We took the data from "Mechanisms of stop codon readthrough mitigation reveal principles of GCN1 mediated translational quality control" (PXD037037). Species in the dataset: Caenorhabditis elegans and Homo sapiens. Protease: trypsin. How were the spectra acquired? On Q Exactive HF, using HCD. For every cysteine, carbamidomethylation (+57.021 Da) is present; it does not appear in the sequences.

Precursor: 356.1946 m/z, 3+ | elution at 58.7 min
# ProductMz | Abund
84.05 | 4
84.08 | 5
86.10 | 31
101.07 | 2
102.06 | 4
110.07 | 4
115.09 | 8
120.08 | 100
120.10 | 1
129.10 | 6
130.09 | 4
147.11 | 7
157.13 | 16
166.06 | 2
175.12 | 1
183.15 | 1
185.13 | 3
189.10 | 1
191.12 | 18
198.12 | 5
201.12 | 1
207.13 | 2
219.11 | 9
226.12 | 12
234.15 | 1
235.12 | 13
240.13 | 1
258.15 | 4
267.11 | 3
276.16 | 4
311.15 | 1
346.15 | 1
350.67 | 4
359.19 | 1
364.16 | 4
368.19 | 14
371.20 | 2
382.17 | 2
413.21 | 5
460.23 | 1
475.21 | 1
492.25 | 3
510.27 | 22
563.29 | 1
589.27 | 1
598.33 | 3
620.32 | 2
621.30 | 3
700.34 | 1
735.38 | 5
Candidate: FALPQPHEK
Match confidence: 99%
Lower-ranked matches: nothing close
Mods: none
Elemental formula: C50H75N13O13
Monoisotopic mass: 1065.5607 Da
Share of listed intensity explained: 91%
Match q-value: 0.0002
Protein: Carboxylesterase type B domain-containing protein (cest-25, Q9BL43)
Measured neutral mass: 1065.562 Da
Stretches of unproven order: F1-A2, P4-Q5
What each peak is: 120.08 = F immonium, 86.10 = L/I immonium, 510.27 = y4, 191.12 = a2, 157.13 = int. AL-CO, 368.19 = y6++, 235.12 = int. PH, 226.12 = int. PQ, 219.11 = b2, 147.11 = y1, 129.10 = y1-H2O, 413.21 = y3, 84.08 = K-NH3 immonium, 198.12 = int. PQ-CO, 735.38 = y6, 84.05 = E-H2O immonium, 102.06 = E immonium, 276.16 = y2, 364.16 = int. PHE, 258.15 = y2-H2O, 130.09 = y1-NH3, 110.07 = H immonium, 492.25 = y4-H2O, 621.30 = y5-NH3, 185.13 = int. AL, 267.11 = int. HE, 101.07 = Q immonium, 207.13 = int. PH-CO, 620.32 = y5-H2O, 460.23 = int. PQPH, 589.27 = int. PQPHE, 311.15 = y5-NH3++, 346.15 = int. PHE-H2O, 359.19 = y6-H2O++